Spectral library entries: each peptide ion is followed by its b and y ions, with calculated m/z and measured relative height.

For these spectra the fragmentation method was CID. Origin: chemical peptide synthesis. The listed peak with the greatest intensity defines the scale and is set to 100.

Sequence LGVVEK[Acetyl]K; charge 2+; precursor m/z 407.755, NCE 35
147.113	10	y1
171.113	10	b2
270.181	30	b3
317.218	8	y2
322.703	13	y5²⁺
351.213	2	y6²⁺
369.250	8	b4
446.261	21	y3
498.292	5	b5
545.329	100	y4
644.398	23	y5
668.398	10	b6
701.419	22	y6

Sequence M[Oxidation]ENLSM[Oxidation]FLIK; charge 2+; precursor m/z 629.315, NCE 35
260.197	47	y2
277.085	4	b2
334.196	4	y5²⁺
373.281	53	y3
391.128	4	b3
434.254	4	y7²⁺
491.276	19	y8²⁺
504.212	11	b4
520.349	100	y4
555.797	20	y9²⁺
591.244	74	b5
667.385	90	y5
738.280	28	b6
754.417	6	y6
867.501	7	y7
885.348	19	b7
981.544	37	y8
998.432	43	b8
1111.516	90	b9

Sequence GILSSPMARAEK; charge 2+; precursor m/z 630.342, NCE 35
276.155	2	y2
284.197	9	b3
347.193	2	y3
353.189	2	y6²⁺
371.229	4	b4
401.716	15	y7²⁺
445.232	13	y8²⁺
457.250	4	b9²⁺
458.261	13	b5
488.748	28	y9²⁺
503.294	7	y4
545.290	71	y10²⁺
555.314	3	b6
557.290	4	b11²⁺
574.331	23	y5
601.832	3	y11²⁺
686.354	1	b7
705.371	4	y6
757.391	2	b8
802.424	100	y7
889.456	35	y8
913.492	5	b9
976.488	41	y9
984.530	6	b10
1089.572	11	y10
1113.572	27	b11

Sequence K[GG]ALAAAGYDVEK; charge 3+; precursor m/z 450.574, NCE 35
147.113	3	y1
214.137	1	b3²⁺
249.655	2	b4²⁺
276.155	2	y2
285.174	13	b5²⁺
314.182	6	b2
320.692	68	b6²⁺
327.161	19	y5²⁺
349.203	24	b7²⁺
355.671	47	y6²⁺
375.224	8	y3
391.190	58	y7²⁺
427.266	27	b3
430.735	12	b8²⁺
488.248	6	b9²⁺
490.251	29	y4
498.303	19	b4
518.769	5	y10²⁺
537.783	7	b10²⁺
569.341	84	b5
602.304	23	b11²⁺
640.378	37	b6
653.314	38	y5
697.399	9	b7
710.336	100	y6
781.373	12	y7
852.410	2	y8

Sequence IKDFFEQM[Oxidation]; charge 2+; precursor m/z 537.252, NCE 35
166.053	36	y1
242.186	27	b2
294.112	36	y2
357.213	9	b3
423.154	45	y3
454.729	18	b7²⁺
480.710	9	y7²⁺
504.282	73	b4
570.223	64	y4
651.350	100	b5
717.291	9	y5
780.393	64	b6
832.318	73	y6
908.451	82	b7
960.413	9	y7

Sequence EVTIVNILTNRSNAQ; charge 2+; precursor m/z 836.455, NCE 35
330.166	1	b3
332.156	4	y3
419.188	7	y4
443.250	4	b4
542.318	10	b5
575.290	16	y5
615.333	2	y11²⁺
627.364	4	b11²⁺
656.361	10	b6
670.880	5	b12²⁺
671.875	8	y12²⁺
689.333	29	y6
722.399	19	y13²⁺
727.902	12	b13²⁺
763.420	100	b14²⁺
769.445	31	b7
771.934	15	y14²⁺
790.380	65	y7
882.529	10	b8
903.464	53	y8
983.577	9	b9
1016.548	15	y9
1097.620	10	b10
1130.591	39	y10
1229.660	18	y11
1253.721	25	b11
1340.753	15	b12
1342.744	5	y12
1443.791	1	y13
1454.796	19	b13
1525.833	22	b14

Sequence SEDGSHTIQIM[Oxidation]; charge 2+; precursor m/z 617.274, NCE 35
217.082	4	b2
279.137	55	y2
332.109	3	b3
389.130	16	b4
407.196	24	y3
478.209	7	b9²⁺
509.237	7	y9²⁺
520.280	6	y4
534.751	16	b10²⁺
573.758	2	y10²⁺
714.269	6	b7
758.387	3	y6
827.353	44	b8
845.419	2	y7
902.440	5	y8
955.412	92	b9
1017.467	12	y9
1068.496	100	b10

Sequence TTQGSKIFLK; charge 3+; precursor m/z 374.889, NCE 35
147.113	2	y1
203.103	18	b2
260.197	6	y2
302.158	4	b6²⁺
396.753	29	y7²⁺
407.265	6	y3
460.782	100	y8²⁺
475.215	27	b5
488.777	2	b9²⁺
511.306	78	y9²⁺
520.349	4	y4